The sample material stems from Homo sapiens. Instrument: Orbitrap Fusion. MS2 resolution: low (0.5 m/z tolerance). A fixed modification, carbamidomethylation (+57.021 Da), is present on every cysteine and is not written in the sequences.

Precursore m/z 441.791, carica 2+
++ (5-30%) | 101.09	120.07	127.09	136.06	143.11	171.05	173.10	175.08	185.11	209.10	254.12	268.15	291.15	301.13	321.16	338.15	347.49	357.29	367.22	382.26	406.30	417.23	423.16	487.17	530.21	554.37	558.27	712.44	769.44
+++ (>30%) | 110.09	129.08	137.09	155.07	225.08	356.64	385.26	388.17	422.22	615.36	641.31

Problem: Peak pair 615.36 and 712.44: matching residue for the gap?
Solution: A gap of 97.08 fits proline (P), residue mass 97.05.

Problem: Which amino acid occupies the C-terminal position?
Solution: K = lysine.

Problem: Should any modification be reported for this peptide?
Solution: Yes, this peptide carries a heavy SILAC label on K5 and a heavy SILAC label on K9.

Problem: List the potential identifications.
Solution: LGPGK[+8.0142]PGLK[+8.0142]
Assignment confidence: 0.99

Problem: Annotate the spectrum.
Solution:
* 137.09 = y1-H2O
* 143.11 = a2
* 155.07 = y1
* 171.05 = b2
* 268.15 = b3 or y2
* 356.64 = y7++
* 385.26 = y8++
* 422.22 = y4
* 423.16 = y4 isotope
* 558.27 = b6 or y5
* 615.36 = y6
* 712.44 = y7
* 769.44 = y8

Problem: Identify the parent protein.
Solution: Survival motor neuron protein (SMN1, Q16637), residues 205 to 213.